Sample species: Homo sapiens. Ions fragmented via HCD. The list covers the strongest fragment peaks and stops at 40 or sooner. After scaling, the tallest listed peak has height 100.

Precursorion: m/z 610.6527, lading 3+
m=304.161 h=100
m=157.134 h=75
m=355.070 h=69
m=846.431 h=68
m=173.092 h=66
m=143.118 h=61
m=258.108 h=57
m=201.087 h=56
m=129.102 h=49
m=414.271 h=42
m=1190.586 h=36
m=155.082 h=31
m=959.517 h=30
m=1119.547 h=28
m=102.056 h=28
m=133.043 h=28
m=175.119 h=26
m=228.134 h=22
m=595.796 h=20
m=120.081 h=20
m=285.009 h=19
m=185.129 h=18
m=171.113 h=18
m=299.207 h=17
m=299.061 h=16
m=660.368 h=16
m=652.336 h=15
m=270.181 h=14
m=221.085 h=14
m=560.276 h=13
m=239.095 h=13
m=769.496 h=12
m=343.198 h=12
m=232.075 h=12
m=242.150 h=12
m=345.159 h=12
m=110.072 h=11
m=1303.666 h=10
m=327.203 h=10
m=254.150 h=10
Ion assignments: [(175.119, "y1 +R"), (304.161, "y2 +E"), (660.368, "y5 +KLD"), (846.431, "y7 +GE"), (959.517, "y8 +I"), (1119.547, "y9 +C(cam)"), (560.276, "y9 2+"), (1190.586, "y10 +A"), (595.796, "y10 2+"), (1303.666, "y11 +I"), (652.336, "y11 2+"), (201.087, "b2 +AE"), (258.108, "b3 +G"), (173.092, "a2"), (143.118, "int. GL-CO"), (157.134, "int. IA-CO"), (171.113, "int. GL"), (185.129, "int. IA"), (228.134, "int. GLG"), (232.075, "int. AC(cam)"), (270.181, "int. LGV"), (327.203, "int. GLGV"), (345.159, "int. IAC(cam)"), (102.056, "immonium E"), (133.043, "immonium C(cam)")]
Candidate: AEGLGVIAC(cam)IGEKLDER
P(correct): 99%
Mods: carbamidomethylation on C9 | Monoisotopic mass: 1828.9353 Da | Mass error: +0.5 ppm | Backbone bonds with an ion: 10 of 16 | Source protein: Triosephosphate isomerase (TPI1, P60174) | Residues: 119-135